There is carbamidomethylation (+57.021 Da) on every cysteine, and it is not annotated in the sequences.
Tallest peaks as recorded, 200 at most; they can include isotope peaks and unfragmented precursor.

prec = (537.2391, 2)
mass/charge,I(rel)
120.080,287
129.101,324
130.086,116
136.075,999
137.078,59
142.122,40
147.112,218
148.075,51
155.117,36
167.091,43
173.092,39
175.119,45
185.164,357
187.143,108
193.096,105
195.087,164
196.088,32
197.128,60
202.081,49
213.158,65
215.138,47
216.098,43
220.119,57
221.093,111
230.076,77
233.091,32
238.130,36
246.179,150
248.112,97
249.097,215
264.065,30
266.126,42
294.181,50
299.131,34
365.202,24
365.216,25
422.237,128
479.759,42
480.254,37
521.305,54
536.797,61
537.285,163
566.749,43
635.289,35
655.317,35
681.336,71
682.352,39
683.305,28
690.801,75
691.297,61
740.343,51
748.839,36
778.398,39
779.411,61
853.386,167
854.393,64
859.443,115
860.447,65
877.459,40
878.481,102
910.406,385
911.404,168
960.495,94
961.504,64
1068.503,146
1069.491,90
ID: YGGDCVGAFK
ID confidence: 99%
Other possibilities: none close
Modifications: only the fixed ones
Molecular formula: C47H68N12O15S
Calculated monoisotopic mass: 1072.4648 Da
Share of listed intensity explained: 50%
Cleavages seen: 8 of 9
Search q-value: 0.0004
Taxon: Caenorhabditis elegans
Residues whose order the peaks leave open: G3-D4
Identified fragments: [(120.080, "imm. F"), (129.101, "y1-H2O"), (130.086, "y1-NH3"), (136.075, "imm. Y"), (137.078, "imm. Y 13C"), (147.112, "y1"), (193.096, "a2"), (221.093, "b2"), (230.076, "internal GGD"), (294.181, "y2"), (365.216, "y3"), (422.237, "y4"), (521.305, "y5"), (681.336, "y6"), (853.386, "y8"), (854.393, "y8 13C"), (910.406, "y9"), (911.404, "y9 13C")]

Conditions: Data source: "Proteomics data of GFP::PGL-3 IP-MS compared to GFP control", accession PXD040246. The origin of the sample is Caenorhabditis elegans. The sample: material: embryos; treatment: heat stress (26 °C); extract: GFP-Trap immunoprecipitation. Peptides were generated by digestion with trypsin. Data were collected with HCD fragmentation on Orbitrap Exploris 480.